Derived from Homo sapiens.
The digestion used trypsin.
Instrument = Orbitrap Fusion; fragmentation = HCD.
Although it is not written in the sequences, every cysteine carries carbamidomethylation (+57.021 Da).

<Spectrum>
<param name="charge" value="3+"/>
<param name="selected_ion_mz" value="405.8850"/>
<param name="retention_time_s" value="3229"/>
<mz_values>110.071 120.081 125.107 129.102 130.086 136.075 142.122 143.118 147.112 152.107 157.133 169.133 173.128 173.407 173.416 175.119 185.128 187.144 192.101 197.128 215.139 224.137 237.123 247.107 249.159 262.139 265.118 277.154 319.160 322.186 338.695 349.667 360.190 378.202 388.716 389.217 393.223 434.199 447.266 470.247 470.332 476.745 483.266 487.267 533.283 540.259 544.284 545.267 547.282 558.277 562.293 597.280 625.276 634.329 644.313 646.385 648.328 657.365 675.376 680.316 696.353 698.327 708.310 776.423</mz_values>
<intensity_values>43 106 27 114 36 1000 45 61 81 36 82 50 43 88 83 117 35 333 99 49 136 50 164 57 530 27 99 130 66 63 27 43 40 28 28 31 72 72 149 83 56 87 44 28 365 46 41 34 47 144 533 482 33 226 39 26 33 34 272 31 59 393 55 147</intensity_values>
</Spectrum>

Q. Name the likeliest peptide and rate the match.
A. YIYTIDGSRK, almost certain

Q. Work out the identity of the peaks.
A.
imm Y	136.075
y5	562.293
a2	249.159
internal-TI-CO	187.144
y6	675.376
internal-YT-CO	237.123
y4	447.266
y7	776.423
internal-TI	215.139
b2	277.154
y1-H2O	129.102
internal-YT	265.118
y8²⁺	470.247
y1	147.112
internal-YT-H2O	247.107
y4²⁺	224.137
internal-TI-H2O	197.128
y5-H2O	544.284
internal-IYT-H2O	360.190
y1-NH3	130.086
y6-H2O	657.365
y5-NH3	545.267
internal-IYT	378.202
y7²⁺	388.716

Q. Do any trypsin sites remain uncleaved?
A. 1 missed: after R9.

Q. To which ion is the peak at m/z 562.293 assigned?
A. The ion observed at m/z 562.293 is y5. It represents the last 5 residues (DGSRK), charge 1+.